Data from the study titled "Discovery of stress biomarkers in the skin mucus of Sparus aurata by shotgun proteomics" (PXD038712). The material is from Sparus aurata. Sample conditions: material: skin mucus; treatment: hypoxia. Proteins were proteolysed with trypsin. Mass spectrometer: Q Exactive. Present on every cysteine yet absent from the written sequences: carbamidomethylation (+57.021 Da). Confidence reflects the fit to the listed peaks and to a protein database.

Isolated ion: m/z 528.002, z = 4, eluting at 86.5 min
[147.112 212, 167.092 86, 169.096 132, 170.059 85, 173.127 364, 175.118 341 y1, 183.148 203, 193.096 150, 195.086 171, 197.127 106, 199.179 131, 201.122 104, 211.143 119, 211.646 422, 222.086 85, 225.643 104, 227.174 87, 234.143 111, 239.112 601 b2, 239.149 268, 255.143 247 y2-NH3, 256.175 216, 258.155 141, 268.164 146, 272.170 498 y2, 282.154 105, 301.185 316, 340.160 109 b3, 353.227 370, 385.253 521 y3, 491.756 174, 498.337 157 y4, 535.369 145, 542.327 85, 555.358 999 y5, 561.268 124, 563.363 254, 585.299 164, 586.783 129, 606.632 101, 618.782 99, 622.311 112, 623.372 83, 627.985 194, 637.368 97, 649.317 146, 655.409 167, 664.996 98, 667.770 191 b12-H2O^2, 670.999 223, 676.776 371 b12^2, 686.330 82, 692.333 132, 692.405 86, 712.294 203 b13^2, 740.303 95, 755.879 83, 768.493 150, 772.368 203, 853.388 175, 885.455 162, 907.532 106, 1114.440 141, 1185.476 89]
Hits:
1) THTMEGNLHDTDAMGIIPR - confident
Modified residues: none
Molecular formula: C87H141N27O30S2
Calculated mass: 2107.9779 Da
Source protein: Kinesin-like protein (KIF5B, A0A671WMP3)
Species: Sparus aurata
Order not shown by the fragments: T1-H2, M4-D12
Likely interfering peptide: VRPPLEQSRPLQDSADRLQEM[Oxidation]R, 5+, precursor 528.28. Ions: 256.175 b2; 353.227 b3; 563.363 b5; 692.333 y5; 692.405 b6